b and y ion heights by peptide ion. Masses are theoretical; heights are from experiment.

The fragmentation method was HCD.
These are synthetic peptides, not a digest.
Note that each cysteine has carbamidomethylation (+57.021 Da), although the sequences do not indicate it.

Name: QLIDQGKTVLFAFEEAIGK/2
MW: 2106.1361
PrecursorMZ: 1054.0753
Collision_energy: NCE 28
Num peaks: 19
204.13 100 y2
242.15 67 b2
317.22 67 y3
355.23 67 b3
388.26 67 y4
470.26 33 b4
517.30 33 y5
793.41 33 y7
819.45 100 y15(2+)
860.45 67 b15(2+)
864.45 100 y8
876.96 67 y16(2+)
895.97 67 b16(2+)
933.50 100 y17(2+)
1011.51 100 y9
1124.60 100 y10
1223.67 33 y11
1324.71 100 y12
1509.83 33 y14

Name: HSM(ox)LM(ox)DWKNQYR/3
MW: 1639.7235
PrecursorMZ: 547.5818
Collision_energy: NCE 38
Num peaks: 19
175.12 19 y1
225.10 23 b2
243.11 4 b4(2+)
338.18 10 y2
354.69 8 y5(2+)
372.13 6 b3
447.73 13 y6(2+)
466.24 15 y3
485.22 12 b4
505.25 4 y7(2+)
578.76 2 y8(2+)
580.28 100 y4
632.25 2 b5
635.31 2 y9(2+)
708.38 47 y5
747.28 7 b6
894.46 16 y6
1009.48 12 y7
1156.52 2 y8

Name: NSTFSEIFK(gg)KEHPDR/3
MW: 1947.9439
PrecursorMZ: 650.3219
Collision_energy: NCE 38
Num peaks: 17
175.12 82 y1
202.08 38 b2
290.15 10 y2
387.20 100 y3
391.20 70 y6(2+)
512.27 29 y7(2+)
524.26 69 y4
585.80 35 y8(2+)
642.35 34 y9(2+)
653.30 46 y5
706.87 22 y10(2+)
750.38 65 y11(2+)
781.40 68 y6
823.92 28 y12(2+)
874.44 15 y13(2+)
1023.53 39 y7
1170.60 51 y8

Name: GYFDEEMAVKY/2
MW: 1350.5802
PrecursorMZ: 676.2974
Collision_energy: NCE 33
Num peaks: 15
182.08 15 y1
221.09 35 b2
310.18 100 y2
368.16 6 b3
409.24 19 y3
480.28 17 y4
483.19 5 b4
611.32 16 y5
612.23 2 b5
740.36 14 y6
869.41 18 y7
872.31 1 b7
943.35 3 b8
984.43 39 y8
1131.50 25 y9

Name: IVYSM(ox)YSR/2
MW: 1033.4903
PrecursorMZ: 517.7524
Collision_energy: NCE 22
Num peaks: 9
213.16 40 b2
376.22 3 b3
411.68 27 y6(2+)
425.21 3 y3
461.21 4 y7(2+)
572.25 4 y4
659.28 16 y5
822.35 100 y6
921.41 9 y7

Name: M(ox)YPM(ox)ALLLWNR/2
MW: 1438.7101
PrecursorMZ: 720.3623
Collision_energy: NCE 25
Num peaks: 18
175.12 1 y1
289.16 5 y2
311.11 17 b2
408.16 1 b3
475.24 10 y3
555.19 2 b4
565.31 100 y9(2+)
588.33 9 y4
626.23 2 b5
646.84 2 y10(2+)
701.41 10 y5
739.32 3 b6
814.49 6 y6
852.40 3 b7
885.53 6 y7
965.48 3 b8
1032.57 3 y8
1129.62 40 y9